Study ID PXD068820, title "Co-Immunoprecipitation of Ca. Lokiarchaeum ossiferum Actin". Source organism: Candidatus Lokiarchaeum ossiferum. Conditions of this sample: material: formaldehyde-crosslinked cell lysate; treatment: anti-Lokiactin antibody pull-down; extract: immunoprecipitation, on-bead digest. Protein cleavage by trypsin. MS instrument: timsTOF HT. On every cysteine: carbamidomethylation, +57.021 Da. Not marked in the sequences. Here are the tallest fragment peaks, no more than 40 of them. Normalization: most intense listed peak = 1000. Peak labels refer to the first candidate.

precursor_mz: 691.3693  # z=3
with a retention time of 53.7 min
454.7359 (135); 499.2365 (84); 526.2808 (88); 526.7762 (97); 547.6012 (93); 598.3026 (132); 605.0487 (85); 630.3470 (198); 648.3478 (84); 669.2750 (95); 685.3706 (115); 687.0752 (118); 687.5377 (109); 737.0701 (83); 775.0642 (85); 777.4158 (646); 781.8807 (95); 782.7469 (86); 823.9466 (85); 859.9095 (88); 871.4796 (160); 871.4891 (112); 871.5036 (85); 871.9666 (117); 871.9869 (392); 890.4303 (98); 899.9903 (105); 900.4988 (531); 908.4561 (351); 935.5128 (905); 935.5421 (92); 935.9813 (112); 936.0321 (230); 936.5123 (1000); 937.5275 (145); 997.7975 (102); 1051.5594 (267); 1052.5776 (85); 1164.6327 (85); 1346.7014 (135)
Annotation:
ion	m/z
y6	630.3470
y7 +F	777.4158
y8 +M	908.4561
y8++	454.7359
y12	1346.7014
y16++	871.4796
y17++ +G	899.9903
y18++ +A	935.5128
b6	499.2365
b7 +V	598.3026
b11	1051.5594
b11++	526.2808
b12 +I	1164.6327
b13++ +M	648.3478
parent-H2O+++	685.3706
Leading candidate: AMAGPAVKPEVIMFSDALPK, probability 99%
Molecular formula: C94H154N22O26S2
Intensity explained: 45%
Measured neutral mass: 2071.086 Da
Residues whose order the peaks leave open: A1-M2, P5-A6, P9-V11, S15-K20